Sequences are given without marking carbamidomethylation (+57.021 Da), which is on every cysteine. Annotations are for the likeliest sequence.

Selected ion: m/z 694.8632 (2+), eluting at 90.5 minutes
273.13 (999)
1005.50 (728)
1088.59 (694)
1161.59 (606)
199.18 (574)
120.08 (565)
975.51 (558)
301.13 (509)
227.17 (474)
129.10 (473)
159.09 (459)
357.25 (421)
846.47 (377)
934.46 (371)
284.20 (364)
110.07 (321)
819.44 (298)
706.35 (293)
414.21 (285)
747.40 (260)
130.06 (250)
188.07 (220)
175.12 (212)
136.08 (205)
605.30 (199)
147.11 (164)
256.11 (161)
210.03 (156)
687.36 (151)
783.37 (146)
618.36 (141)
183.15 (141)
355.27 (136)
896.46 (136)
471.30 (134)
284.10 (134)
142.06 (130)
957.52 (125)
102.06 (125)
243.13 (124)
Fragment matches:
147.11,y1 +K
357.25,y3 +PL
618.36,y5 +FN
747.40,y6 +E
846.47,y7 +V
975.51,y8 +E
1088.59,y9 +L
301.13,b2 +NW
414.21,b3 +L
129.10,y1-H2O
284.10,b2-NH3
273.13,a2
243.13,int LE
102.06,imm E
120.08,imm F
159.09,imm W
Proposed peptide: NWLEVEFNPLK
Estimated confidence: 99%
PTMs: none; Monoisotopic mass: 1387.7136 Da; Mass error: -1.3 ppm; Matched intensity: 49%; Bonds covered: 7 of 10; From protein: Eukaryotic translation initiation factor 3 subunit A (EIF3A, Q14152); Species: Homo sapiens; Measured neutral mass: 1387.712 Da; Residues the ladder does not order: N1-W2, F7-N8, P9-L10

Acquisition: Biological source: Homo sapiens. Experimental condition: material: lung tissue; clinical group: adjacent non-malignant lung tissue; method: nanoLC-MS/MS, Q Exactive Plus, data-dependent, label-free. Peptide fragmentation: HCD.